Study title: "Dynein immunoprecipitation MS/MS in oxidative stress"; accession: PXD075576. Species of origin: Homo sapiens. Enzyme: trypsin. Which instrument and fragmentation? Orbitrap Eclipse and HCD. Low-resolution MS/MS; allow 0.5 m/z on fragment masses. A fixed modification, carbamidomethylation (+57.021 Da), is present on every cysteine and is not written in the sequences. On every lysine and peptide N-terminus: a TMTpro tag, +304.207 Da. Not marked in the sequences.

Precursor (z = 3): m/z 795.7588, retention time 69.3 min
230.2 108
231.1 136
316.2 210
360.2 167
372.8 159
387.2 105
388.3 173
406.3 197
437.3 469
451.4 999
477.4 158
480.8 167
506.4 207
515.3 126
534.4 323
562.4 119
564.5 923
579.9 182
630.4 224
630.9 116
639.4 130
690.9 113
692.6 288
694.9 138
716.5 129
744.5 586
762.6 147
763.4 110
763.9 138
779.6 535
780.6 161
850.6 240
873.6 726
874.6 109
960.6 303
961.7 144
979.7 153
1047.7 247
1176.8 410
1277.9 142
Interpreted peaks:
316.2: b4++
372.8: b5++
406.3: b1
437.3: b6++
451.4: y1
477.4: b2
480.8: b7++
506.4: a3
515.3: b8-H2O++
534.4: b3
564.5: y2
579.9: b9-H2O++
630.4: b10-H2O++
639.4: b10++
692.6: y3
694.9: b11-H2O++
716.5: a5
744.5: b5
762.6: y4-NH3
779.6: y4
780.6: y4 iso1
850.6: y5
873.6: b6
874.6: b6 iso1
960.6: b7
979.7: y6
1047.7: b8
1176.8: b9
1277.9: b10
Hits:
#1 TAGPLESSETEEASQLK [very strong, 99%]
Precursor mass error: -0.9 ppm
Bonds covered: 16 of 16
Taxon: Homo sapiens
Neutral mass: 2384.255 Da
Order not shown by the fragments: none